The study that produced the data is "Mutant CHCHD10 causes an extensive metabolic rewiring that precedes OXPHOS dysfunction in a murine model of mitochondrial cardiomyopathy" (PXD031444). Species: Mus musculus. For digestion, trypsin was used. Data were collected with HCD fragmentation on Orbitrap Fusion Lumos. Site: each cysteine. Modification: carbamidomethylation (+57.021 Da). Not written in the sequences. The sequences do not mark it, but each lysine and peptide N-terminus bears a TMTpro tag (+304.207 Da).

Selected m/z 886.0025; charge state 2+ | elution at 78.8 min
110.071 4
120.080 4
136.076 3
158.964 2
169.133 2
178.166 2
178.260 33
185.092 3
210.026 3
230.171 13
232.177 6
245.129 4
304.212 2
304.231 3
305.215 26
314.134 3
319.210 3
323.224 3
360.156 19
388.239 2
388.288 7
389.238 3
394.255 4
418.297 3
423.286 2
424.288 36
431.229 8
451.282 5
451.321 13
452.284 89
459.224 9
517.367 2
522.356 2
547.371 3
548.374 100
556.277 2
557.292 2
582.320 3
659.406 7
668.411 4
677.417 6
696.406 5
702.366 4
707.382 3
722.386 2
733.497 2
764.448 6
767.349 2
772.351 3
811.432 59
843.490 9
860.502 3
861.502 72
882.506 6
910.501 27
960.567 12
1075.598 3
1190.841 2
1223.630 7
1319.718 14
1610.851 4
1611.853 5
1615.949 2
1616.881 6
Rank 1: FPFDVPSEPK (prob. 99%)
Modifications: only the fixed ones
Calculated mass: 1769.9849 Da
Intensity explained: 77%
Protein match: Titin (Ttn, A2ASS6)
Organism: Mus musculus
Neutral mass: 1769.990 Da
Fragment annotation: y(1) = 451.321, y(2) = 548.374, y(3) = 677.417, y(4) = 764.448, y(5) = 861.502, y(6) = 960.567, y(7) = 1075.598, y(9) = 1319.718, b(1) = 452.284, b(3) = 696.406, b(4) = 811.432, b(5) = 910.501, b(8) = 1223.630, y(3)-18 = 659.406, y(5)-18 = 843.490, a(1) = 424.288, a(3) = 668.411, a(5) = 882.506, int PS = 185.092, int PF = 245.129, int PSE = 314.134, int PFD = 360.156, int PFDV = 459.224, int PFDVP = 556.277, immonium F = 120.080, whole tag = 305.215